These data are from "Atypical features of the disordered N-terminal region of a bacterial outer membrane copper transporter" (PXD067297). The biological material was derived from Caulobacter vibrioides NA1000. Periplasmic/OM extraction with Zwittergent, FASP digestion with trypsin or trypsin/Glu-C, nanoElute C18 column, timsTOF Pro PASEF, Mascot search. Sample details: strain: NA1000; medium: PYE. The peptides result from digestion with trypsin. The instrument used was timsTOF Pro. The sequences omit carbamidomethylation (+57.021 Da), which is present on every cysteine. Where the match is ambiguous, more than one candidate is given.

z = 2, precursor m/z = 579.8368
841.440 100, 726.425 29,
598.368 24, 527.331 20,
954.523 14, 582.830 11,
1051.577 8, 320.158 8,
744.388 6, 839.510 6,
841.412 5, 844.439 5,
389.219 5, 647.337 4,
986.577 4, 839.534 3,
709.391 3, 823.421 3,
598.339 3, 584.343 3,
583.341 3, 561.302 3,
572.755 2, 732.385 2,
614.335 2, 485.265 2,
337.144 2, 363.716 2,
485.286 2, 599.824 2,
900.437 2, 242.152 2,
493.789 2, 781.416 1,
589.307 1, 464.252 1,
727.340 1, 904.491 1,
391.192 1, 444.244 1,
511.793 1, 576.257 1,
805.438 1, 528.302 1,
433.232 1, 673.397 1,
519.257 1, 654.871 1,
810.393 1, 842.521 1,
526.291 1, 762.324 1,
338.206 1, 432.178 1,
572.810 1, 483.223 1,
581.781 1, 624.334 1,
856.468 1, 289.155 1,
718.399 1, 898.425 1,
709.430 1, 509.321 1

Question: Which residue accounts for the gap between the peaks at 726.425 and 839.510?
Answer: With a residue mass of 113.084, leucine or isoleucine (L/I) matches the gap of 113.085.

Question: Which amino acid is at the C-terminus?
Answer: Arginine, R.

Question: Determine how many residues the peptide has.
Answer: Length: 11 residues.

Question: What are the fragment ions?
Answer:
* 320.16 = b3
* 363.72 = y7++
* 389.22 = FLQ internal
* 493.79 = y9++
* 527.33 = y5
* 561.30 = b5
* 598.37 = y6
* 614.34 = b6-H2O
* 726.43 = y7
* 839.51 = y8
* 986.58 = y9

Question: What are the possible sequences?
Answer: TAFLQAPALAR, very high, 99%

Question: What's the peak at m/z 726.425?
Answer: That's y7 at m/z 726.425, in other words the last 7 residues (QAPALAR), charge 1+.

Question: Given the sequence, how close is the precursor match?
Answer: The error is +2.9 ppm, given a calculated m/z of 579.8351.